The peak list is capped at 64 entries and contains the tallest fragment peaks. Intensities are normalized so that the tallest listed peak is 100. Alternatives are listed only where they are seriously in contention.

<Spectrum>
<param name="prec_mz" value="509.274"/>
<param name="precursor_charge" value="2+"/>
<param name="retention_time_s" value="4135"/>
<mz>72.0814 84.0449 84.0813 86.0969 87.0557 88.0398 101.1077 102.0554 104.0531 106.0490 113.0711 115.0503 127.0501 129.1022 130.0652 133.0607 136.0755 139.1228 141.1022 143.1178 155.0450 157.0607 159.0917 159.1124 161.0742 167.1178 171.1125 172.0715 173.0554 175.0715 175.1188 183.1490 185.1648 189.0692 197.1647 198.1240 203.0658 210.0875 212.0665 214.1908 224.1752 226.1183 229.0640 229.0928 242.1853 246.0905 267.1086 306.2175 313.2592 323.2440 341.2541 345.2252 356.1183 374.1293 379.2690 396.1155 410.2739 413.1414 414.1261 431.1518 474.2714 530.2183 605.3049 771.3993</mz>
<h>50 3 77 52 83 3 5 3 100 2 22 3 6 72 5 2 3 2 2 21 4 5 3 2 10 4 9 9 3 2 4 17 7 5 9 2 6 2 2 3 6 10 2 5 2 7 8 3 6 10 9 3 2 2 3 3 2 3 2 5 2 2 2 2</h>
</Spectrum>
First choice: GLEIMEGLR - moderate, 65%
Explained peaks: M immonium = 104.0531 | L/I immonium = 86.0969 | a2 = 143.1178 | b2 = 171.1125 | y1 = 175.1188 | y3 = 345.2252 | E-H2O immonium = 84.0449 | E immonium = 102.0554 | y4 = 474.2714 | y5 = 605.3049

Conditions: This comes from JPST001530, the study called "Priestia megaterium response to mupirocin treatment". The sample was taken from Priestia megaterium NBRC 15308 = ATCC 14581. Recorded for this sample: strain: NBRC 15308 (ATCC 14581). The enzyme used for digestion was trypsin. Acquisition instrument: Q Exactive.